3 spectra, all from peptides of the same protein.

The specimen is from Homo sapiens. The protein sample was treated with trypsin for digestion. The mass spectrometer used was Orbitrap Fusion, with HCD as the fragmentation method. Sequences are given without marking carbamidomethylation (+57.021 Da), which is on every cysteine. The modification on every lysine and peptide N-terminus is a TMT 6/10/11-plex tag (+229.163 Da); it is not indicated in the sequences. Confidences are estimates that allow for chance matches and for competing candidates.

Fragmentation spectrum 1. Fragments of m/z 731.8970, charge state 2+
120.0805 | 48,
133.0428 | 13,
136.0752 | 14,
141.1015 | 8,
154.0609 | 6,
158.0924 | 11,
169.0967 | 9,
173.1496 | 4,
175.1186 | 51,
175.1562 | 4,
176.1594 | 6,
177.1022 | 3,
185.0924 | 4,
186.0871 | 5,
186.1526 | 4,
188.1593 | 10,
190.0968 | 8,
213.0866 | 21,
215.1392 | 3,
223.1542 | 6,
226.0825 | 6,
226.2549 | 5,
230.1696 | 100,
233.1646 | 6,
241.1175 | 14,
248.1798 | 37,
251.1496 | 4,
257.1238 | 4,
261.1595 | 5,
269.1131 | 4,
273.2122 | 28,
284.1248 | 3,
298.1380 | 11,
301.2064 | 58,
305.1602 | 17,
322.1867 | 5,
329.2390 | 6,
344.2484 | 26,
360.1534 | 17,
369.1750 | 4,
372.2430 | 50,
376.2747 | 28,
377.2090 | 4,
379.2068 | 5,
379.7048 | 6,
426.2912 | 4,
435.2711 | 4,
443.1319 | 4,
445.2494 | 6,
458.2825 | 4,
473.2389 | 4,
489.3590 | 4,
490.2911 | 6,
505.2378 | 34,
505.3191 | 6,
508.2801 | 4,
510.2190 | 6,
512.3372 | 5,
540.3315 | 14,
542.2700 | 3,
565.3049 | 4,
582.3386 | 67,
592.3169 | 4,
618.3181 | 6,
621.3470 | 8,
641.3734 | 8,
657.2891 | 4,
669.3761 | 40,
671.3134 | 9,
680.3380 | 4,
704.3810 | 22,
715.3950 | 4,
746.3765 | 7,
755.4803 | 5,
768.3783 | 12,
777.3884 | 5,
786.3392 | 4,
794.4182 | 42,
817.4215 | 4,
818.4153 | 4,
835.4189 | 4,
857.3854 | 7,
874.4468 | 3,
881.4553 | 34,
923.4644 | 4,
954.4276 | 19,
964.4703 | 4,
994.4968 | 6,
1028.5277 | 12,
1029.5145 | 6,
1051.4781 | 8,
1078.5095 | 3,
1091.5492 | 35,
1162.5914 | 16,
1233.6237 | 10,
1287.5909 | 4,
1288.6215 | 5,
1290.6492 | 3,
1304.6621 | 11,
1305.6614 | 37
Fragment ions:
| m/z | ion |
|---|---|
| 120.0805 | F immonium |
| 141.1015 | internal-AP-CO |
| 158.0924 | y_1-NH3 |
| 169.0967 | internal-AP |
| 175.1186 | y_1 |
| 185.0924 | internal-PD-CO |
| 213.0866 | internal-PD |
| 230.1696 | cleaved tag |
| 233.1646 | internal-FI-CO |
| 261.1595 | internal-FI |
| 273.2122 | a_1 |
| 298.1380 | internal-PAE |
| 301.2064 | b_1 |
| 305.1602 | y_2-NH3 |
| 322.1867 | y_2 |
| 344.2484 | a_2 |
| 360.1534 | internal-PDF |
| 369.1750 | internal-APAE |
| 372.2430 | b_2 |
| 435.2711 | y_3 |
| 473.2389 | internal-PDFI |
| 510.2190 | internal-PAEPD |
| 512.3372 | a_4 |
| 540.3315 | b_4 |
| 582.3386 | y_4 |
| 657.2891 | internal-PAEPDF |
| 669.3761 | b_5 |
| 680.3380 | y_5-NH3 |
| 777.3884 | y_6-NH3 |
| 794.4182 | y_6 |
| 881.4553 | b_7 |
| 923.4644 | y_7 |
| 994.4968 | y_8 |
| 1028.5277 | b_8 |
| 1091.5492 | y_9 |
| 1162.5914 | y_10 |
Best candidate: AAPAEPDFIFR
Chance of being right: 0.99

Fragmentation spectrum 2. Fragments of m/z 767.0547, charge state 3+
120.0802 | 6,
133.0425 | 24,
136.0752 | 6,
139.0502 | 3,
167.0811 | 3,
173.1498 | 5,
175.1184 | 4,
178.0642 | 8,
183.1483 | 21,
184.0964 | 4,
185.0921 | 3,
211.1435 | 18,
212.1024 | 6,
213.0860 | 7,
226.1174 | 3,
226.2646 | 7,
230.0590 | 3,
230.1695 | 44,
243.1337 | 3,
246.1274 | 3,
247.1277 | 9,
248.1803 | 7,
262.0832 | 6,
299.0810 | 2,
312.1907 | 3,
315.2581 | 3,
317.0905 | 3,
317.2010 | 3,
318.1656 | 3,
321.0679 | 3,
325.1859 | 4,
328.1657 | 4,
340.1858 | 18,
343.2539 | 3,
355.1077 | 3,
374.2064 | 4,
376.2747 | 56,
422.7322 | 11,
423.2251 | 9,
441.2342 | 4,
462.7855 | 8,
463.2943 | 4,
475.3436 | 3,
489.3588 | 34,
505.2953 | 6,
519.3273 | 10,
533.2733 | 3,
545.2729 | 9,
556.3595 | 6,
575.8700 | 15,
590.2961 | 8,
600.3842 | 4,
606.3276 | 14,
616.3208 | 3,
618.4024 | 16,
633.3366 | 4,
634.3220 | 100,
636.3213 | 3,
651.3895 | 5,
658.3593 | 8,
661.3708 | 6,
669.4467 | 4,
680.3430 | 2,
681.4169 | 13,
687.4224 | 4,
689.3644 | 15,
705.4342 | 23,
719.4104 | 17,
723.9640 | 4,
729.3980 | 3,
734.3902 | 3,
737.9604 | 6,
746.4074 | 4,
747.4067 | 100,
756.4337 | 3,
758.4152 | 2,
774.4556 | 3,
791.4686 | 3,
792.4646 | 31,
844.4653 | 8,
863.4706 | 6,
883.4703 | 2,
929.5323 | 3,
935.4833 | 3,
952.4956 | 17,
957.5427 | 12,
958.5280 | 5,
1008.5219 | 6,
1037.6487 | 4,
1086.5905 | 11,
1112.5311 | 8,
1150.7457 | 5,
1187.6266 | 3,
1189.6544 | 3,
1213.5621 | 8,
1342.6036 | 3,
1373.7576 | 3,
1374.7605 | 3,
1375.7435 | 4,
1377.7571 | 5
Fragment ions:
| m/z | ion |
|---|---|
| 133.0425 | C(cam) immonium |
| 183.1483 | internal-IP-CO |
| 211.1435 | internal-IP |
| 230.1695 | cleaved tag |
| 243.1337 | internal-EI |
| 262.0832 | internal-TC |
| 317.2010 | b_1 |
| 321.0679 | internal-CC |
| 340.1858 | internal-EIP |
| 376.2747 | y_1 |
| 441.2342 | internal-TEIP |
| 489.3588 | y_2 |
| 600.3842 | y_3-H2O |
| 606.3276 | a_4 |
| 618.4024 | y_3 |
| 634.3220 | b_4 |
| 687.4224 | y_4-H2O |
| 705.4342 | y_4 |
| 719.4104 | a_5 |
| 729.3980 | b_5-H2O |
| 747.4067 | b_5 |
| 774.4556 | y_5-H2O |
| 792.4646 | y_5 |
| 844.4653 | b_6 |
| 952.4956 | y_6 |
| 957.5427 | b_7 |
| 1086.5905 | b_8 |
| 1112.5311 | y_7 |
| 1187.6266 | b_9 |
| 1213.5621 | y_8 |
| 1342.6036 | y_9 |
Best candidate: SSTEIPLETCCSSELK
Chance of being right: 0.99

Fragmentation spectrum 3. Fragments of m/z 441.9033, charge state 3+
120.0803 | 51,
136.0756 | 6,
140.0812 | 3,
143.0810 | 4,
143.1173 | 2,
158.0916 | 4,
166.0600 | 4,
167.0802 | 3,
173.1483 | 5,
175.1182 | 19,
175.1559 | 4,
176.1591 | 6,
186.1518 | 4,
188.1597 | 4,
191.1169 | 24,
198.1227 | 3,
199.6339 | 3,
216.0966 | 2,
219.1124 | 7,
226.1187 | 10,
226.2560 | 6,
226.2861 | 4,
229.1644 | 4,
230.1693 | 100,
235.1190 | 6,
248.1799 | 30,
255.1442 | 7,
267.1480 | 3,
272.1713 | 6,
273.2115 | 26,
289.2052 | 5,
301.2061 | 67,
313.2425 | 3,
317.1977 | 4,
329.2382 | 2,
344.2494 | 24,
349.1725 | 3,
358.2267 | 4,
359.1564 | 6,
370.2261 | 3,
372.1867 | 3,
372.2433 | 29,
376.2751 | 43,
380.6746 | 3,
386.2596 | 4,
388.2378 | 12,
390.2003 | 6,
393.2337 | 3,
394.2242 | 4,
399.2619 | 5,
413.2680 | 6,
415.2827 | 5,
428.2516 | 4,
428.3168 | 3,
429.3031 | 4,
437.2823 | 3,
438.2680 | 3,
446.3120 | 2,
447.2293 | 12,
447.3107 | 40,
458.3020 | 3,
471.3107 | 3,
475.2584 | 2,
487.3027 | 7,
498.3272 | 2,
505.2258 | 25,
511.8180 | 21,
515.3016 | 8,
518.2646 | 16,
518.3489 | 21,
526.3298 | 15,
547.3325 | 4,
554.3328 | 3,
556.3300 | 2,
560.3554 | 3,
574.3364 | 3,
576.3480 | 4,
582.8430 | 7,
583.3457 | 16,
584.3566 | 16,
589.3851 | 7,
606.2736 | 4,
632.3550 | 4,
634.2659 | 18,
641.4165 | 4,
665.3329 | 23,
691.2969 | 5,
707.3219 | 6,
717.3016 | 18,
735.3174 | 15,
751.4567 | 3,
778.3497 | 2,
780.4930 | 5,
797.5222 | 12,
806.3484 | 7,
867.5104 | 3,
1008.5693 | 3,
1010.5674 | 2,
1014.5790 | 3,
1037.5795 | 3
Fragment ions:
| m/z | ion |
|---|---|
| 230.1693 | cleaved tag |
| 376.2751 | y_1 |
| 390.2003 | b_1 |
| 429.3031 | y_2-H2O |
| 447.3107 | y_2 |
| 505.2258 | b_2 |
| 518.3489 | y_3 |
| 589.3851 | y_4 |
| 606.2736 | a_3 |
| 634.2659 | b_3 |
| 707.3219 | a_4 |
| 717.3016 | b_4-H2O |
| 735.3174 | b_4 |
| 806.3484 | b_5 |
Best candidate: CDETAAAK
Chance of being right: 0.99

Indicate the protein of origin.
E3 ubiquitin-protein ligase RNF169 (RNF169, Q8NCN4).

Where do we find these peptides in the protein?
CDETAAAK (28-35), AAPAEPDFIFR (162-172), SSTEIPLETCCSSELK (520-535).

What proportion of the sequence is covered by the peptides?
Sequence coverage is 5% (35 of 708 residues).